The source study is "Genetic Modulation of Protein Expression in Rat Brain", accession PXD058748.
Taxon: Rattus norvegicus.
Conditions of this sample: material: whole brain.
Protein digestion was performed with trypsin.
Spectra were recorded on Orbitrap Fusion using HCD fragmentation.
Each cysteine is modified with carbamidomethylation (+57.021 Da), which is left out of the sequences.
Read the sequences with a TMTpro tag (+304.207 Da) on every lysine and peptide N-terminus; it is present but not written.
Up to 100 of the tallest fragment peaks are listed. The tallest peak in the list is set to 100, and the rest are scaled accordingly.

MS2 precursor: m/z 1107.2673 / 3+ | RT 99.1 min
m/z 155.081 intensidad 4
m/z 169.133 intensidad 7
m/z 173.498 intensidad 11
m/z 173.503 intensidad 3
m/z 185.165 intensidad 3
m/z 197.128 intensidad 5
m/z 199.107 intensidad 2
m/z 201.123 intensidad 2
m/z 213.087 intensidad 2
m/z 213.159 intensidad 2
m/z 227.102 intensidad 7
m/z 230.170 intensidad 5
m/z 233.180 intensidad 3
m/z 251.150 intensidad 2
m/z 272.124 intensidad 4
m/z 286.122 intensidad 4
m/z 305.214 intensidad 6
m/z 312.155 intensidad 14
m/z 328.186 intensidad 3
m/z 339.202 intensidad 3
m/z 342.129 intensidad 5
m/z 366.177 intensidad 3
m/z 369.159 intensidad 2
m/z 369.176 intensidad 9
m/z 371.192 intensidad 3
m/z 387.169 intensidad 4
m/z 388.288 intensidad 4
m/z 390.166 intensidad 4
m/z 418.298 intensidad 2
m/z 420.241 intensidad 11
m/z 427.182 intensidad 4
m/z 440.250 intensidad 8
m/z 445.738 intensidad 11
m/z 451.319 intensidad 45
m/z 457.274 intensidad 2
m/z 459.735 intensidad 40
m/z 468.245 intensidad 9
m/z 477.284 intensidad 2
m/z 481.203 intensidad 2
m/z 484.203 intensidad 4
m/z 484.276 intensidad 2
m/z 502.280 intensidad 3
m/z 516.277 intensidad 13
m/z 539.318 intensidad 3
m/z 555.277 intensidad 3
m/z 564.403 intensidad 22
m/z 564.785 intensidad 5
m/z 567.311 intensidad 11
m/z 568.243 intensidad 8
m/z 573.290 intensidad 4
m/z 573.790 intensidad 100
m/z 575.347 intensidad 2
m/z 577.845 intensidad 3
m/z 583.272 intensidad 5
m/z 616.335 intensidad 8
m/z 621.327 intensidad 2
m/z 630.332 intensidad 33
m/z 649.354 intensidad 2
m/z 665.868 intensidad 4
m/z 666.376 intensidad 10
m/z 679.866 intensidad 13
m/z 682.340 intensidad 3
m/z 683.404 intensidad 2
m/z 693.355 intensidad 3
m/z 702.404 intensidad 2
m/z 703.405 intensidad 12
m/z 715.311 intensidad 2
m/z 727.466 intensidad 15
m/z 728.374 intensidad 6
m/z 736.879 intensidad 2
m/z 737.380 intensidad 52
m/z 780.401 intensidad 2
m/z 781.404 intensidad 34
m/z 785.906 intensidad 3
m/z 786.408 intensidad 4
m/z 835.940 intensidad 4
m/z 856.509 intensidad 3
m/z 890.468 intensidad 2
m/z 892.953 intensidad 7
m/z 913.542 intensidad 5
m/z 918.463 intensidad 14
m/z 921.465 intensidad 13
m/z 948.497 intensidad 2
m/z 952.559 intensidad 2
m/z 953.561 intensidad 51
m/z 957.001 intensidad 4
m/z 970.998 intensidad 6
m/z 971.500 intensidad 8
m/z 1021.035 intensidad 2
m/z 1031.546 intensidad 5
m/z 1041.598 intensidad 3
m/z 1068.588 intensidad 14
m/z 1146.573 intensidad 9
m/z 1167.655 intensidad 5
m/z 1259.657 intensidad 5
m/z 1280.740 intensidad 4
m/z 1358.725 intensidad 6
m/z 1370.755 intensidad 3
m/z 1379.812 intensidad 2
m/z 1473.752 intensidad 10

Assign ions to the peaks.
y1 +K	451.319
y2 +L	564.403
y3 +Y	727.466
y4 +E	856.509
y5 +P	953.561
y5^2	477.284
y6 +D	1068.588
y7 +V	1167.655
y8 +L	1280.740
y9 +V	1379.812
b1 +D	420.241
b2 +F	567.311
b3 +V	666.376
b4 +D	781.404
b5 +H	918.463
b5^2	459.735
b6 +I	1031.546
b6^2	516.277
b7 +D	1146.573
b7^2	573.790
b8 +L	1259.657
b8^2	630.332
b9 +V	1358.725
b9^2	679.866
b10 +D	1473.752
b10^2	737.380
b11^2 +P	785.906
b13^2 +VD	892.953
b14^2 +G	921.465
b15^2 +V	970.998
b7-18^2	564.785
b8-18^2	621.327
b10-18^2	728.374
a2	539.318
a5	890.468
internal PV-28	169.133
internal LV-28	185.165
internal PV	197.128
internal PE-28	199.107
internal DP	213.087
internal LV	213.159
internal PE	227.102
internal HI	251.150
internal VDG	272.124
internal VDP	312.155
internal DLV	328.186
internal DPE	342.129
internal DHI	366.177
internal PVDG	369.176
internal VDGV	371.192
internal PEY	390.166
internal DPVD	427.182
internal PVDGV	468.245
internal DHID	481.203
cleaved tag	305.214
b11^2+i	786.408
b15^2+i	971.500

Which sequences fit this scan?
DFVDHIDLVDPVDGVVLVDPEYLK
Match confidence: high